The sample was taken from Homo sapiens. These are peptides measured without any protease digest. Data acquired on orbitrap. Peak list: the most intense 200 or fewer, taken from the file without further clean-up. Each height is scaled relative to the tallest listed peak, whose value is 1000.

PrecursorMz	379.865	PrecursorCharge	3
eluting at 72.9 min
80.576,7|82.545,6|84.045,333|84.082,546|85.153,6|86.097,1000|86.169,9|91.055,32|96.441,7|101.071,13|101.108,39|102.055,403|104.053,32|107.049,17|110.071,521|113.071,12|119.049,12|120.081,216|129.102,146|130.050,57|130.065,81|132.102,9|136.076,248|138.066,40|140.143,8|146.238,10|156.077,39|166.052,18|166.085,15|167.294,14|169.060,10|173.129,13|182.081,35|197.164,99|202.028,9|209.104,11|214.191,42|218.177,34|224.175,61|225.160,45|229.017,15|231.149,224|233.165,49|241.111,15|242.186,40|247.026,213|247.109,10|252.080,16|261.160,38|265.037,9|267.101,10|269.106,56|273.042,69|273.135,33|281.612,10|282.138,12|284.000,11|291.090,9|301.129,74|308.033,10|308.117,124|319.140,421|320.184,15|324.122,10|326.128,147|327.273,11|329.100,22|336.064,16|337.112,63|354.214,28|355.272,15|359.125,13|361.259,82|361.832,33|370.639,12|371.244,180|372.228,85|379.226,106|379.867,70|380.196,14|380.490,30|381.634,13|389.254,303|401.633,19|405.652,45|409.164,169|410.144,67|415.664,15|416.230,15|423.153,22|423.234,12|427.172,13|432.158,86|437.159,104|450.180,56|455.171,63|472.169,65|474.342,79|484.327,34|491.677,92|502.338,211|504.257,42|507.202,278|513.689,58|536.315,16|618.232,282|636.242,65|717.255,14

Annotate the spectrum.
y1 at 182.081, y2 at 319.140, y3 at 450.180, y4 at 507.202, y5 at 636.242, b2 at 242.186, b3 at 389.254, b4 at 502.338, y2-H2O at 301.129, y5-H2O at 618.232, b2-H2O at 224.175, b2-NH3 at 225.160, b3-H2O at 371.244, b3-NH3 at 372.228, b4-H2O at 484.327, a1 at 101.108, a2 at 214.191, a3 at 361.259, a4 at 474.342, int LF-CO at 233.165, int MH-CO at 241.111, int LF at 261.160, int MH at 269.106, int GMH at 326.128, int EGMH at 455.171, Imm-E-H2O at 84.045, Imm-K-NH3 at 84.082, Imm-L/I at 86.097, Imm-E at 102.055, Imm-M at 104.053, Imm-H at 110.071, Imm-F at 120.081, Imm-Y at 136.076

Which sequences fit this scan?
KLFLEGMHY
Confidence in the match: secure

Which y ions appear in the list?
y1, y2, y3, y4 and y5.

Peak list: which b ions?
b2, b3 and b4.